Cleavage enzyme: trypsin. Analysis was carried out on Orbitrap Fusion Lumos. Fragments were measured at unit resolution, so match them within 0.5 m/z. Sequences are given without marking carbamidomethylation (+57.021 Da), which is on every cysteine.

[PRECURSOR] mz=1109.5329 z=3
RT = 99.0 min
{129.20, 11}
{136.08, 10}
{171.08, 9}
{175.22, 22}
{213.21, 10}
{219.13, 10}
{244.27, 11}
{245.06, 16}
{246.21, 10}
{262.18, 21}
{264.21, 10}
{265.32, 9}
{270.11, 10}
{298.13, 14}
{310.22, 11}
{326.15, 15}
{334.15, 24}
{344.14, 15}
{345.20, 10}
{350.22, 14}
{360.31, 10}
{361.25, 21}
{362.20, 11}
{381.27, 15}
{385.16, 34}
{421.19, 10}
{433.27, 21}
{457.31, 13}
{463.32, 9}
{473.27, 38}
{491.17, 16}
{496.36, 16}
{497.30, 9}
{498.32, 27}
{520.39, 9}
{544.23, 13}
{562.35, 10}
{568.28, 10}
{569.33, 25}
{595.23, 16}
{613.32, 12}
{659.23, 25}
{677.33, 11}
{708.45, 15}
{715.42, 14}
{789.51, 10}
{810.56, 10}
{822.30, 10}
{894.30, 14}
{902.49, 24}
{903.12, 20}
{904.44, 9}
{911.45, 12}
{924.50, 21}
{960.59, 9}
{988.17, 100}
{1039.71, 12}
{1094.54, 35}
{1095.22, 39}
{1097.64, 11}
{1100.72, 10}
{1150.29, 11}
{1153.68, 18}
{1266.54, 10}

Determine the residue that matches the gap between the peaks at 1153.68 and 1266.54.
That is a gap of 112.86, so it matches leucine or isoleucine (L/I) (residue mass 113.08).

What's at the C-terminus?
It is arginine (R).

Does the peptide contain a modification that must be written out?
Yes. The peptide carries the following: oxidation on M4.

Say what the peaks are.
y(1)+	175.22
y(2)+	262.18
y(3)+	361.25
y(4)+	498.32
y(5)+	569.33
y(7)+	810.56
y(8)+	924.50
y(9)++	520.39
y(10)+	1153.68
y(11)+	1266.54
y(16)++	902.49
y(20)++	1094.54
b(2)+	245.06
b(3)+	344.14
b(4)+	491.17
b(5)+	562.35
b(6)+	677.33
b(8)+	911.45
y(21)-H2O++	1150.29
b(3)-H2O+	326.15
b(4)-H2O+	473.27
b(5)-H2O+	544.23
b(6)-H2O+	659.23
b(7)-H2O+	822.30
imm. Y	136.08

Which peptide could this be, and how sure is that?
{"EDVM[Oxidation]ADYAVEPGDDPLLTLLNDNQIAHVSR": "99%"}

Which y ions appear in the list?
y1, y2, y3, y4, y5, y7, y8, y9, y10, y11, y16 and y20.